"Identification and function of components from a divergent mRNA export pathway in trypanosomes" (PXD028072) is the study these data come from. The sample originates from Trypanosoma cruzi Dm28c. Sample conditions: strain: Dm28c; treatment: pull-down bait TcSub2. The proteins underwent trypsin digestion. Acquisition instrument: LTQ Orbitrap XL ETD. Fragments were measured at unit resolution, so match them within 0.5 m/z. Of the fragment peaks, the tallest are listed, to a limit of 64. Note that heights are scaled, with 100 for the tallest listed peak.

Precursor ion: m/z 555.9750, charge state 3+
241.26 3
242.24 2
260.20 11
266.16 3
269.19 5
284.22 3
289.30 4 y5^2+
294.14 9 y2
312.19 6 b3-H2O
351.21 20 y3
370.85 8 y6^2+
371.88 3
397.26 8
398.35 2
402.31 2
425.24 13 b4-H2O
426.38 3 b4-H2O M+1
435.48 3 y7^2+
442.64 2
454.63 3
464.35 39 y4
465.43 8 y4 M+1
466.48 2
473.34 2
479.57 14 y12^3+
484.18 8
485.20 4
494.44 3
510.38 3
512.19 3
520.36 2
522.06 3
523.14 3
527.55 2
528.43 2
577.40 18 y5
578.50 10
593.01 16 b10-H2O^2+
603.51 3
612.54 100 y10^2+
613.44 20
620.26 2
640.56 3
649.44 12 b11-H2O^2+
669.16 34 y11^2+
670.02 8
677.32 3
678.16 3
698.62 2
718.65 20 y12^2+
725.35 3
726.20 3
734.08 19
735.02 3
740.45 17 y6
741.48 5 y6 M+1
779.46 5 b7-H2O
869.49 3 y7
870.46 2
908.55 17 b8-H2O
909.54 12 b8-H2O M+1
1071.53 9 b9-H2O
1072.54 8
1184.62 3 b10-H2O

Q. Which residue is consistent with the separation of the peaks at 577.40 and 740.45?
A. Gap 163.05: tyrosine (Y), residue mass 163.06.

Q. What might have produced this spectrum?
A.
1) ETVLKPEEYIIGFK: 99%

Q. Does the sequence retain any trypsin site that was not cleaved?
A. Missed cleavages: none.

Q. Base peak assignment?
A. The ion y10^2+ accounts for m/z 612.54: the last 10 residues (KPEEYIIGFK), charge 2+.